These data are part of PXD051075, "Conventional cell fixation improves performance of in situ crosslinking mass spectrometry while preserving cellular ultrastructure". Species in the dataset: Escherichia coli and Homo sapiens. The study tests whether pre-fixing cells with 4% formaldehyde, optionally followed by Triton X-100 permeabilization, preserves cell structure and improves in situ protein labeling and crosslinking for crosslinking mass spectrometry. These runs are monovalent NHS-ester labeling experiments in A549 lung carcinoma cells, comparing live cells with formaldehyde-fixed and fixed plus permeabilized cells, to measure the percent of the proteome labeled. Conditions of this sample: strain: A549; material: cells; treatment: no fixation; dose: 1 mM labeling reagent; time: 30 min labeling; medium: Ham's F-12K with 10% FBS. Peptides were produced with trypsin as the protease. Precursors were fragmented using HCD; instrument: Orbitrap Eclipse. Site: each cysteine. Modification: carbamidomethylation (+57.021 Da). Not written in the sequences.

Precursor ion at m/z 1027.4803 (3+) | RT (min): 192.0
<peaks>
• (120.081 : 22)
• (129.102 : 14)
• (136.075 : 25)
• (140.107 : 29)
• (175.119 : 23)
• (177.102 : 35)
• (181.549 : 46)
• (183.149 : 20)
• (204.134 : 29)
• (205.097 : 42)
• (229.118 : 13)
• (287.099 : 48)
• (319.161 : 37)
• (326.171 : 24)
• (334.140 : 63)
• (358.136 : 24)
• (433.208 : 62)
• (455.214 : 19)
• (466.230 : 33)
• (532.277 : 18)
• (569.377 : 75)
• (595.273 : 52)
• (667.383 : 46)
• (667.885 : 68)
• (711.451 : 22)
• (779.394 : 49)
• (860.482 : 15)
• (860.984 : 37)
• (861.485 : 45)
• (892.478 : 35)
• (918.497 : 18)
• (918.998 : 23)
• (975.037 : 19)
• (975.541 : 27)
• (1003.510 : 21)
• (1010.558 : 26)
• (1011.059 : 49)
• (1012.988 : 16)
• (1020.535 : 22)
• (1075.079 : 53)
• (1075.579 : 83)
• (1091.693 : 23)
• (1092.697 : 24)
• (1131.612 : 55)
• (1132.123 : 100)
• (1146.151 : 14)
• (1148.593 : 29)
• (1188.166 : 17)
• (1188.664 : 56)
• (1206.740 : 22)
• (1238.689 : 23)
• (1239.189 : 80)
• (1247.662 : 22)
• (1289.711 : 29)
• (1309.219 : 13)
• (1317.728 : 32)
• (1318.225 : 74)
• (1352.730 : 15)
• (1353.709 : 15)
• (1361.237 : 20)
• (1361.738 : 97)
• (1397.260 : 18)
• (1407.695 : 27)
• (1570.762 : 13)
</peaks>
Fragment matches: y2 = 204.134 | y3 = 319.161 | y4 = 466.230 | y5 = 595.273 | y6 = 779.394 | y7 = 892.478 | y8 = 1020.535 | y9 = 1148.593 | y10 = 1247.662 | y11 = 1407.695 | y12 = 1570.762 | y16++ = 1012.988 | b2 = 205.097 | b3 = 334.140 | b4 = 433.208 | b5 = 532.277 | y1-H2O = 129.102 | y8-NH3 = 1003.510 | a2 = 177.102 | internal PID = 326.171 | internal EPID = 455.214 | imm. F = 120.081 | imm. Y = 136.075
Candidates, best first:
  GFEVVYMTEPIDEYCVQQLK(prop)EFDGK (prob. 0.90)
Formula: C139H206N30O45S2
Monoisotopic mass: 3079.4195 Da
Cleavages seen: 16 of 24
Observed mass: 3079.419 Da
Order not shown by the fragments: G1-F2, Y6-E9, P10-E13, G24-K25